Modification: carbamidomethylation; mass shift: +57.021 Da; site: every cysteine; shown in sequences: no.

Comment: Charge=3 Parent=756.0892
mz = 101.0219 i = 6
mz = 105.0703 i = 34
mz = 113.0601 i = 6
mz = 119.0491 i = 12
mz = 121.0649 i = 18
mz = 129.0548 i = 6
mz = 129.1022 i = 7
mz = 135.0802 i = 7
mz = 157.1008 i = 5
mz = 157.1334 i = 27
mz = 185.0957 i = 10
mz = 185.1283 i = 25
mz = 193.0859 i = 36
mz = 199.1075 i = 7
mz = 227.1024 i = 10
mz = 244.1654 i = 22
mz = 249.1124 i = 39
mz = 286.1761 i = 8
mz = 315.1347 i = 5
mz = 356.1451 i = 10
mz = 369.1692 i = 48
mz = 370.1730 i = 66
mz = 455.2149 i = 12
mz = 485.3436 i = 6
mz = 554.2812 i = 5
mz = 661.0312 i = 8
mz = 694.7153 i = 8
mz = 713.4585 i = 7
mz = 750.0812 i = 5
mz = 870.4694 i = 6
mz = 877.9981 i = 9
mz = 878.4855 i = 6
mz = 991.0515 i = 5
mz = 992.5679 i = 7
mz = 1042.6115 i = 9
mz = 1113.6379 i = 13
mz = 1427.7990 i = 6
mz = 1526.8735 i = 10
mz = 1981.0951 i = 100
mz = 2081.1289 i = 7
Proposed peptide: ALTPEEVVTNVATDILDKLPK
Confidence: confident
Modifications: none | Chemical formula: C101H172N24O34 | Error: -0.4 ppm | Share of listed intensity explained: 47% | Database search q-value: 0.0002 | Protein: Dynein axonemal heavy chain 7 (Dhc36C, A0A6H2EJG3) | Residues: 3777-3797 | Species: Drosophila melanogaster | Neutral mass: 2265.246 Da | Order not fixed by the main ion series: A1-L2, P4-E5, E6-V7, T9-V11, T13-I15, L16-D17, K18-L19, P20-K21
Peak annotations:
  129.1022 y1-H2O
  157.1334 a2
  185.1283 b2
  244.1654 y2
  286.1761 b3
  356.1451 internal-PEE
  455.2149 internal-PEEV
  485.3436 y4
  554.2812 internal-PEEVV
  661.0312 y18^3+
  694.7153 y19^3+
  713.4585 y6
  750.0812 precursor-H2O^3+
  877.9981 y16^2+
  991.0515 y18^2+
  1042.6115 y9
  1113.6379 y10
  1427.7990 y13
  1526.8735 y14
  1981.0951 y18

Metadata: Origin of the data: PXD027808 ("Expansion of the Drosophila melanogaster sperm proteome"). The origin of the sample is Drosophila melanogaster. Proteomic analysis of sperm isolated from seminal vesicles of Drosophila melanogaster males to expand the sperm proteome. Sperm came from 7-day-old virgin and mated males, about 300 males pooled per replicate, with two biological replicates per condition planned. Conditions of this sample: strain: w1118; material: sperm from seminal vesicles; time: 7 days old; medium: cornmeal medium. Protease for the digest: trypsin. Which instrument? Q Exactive.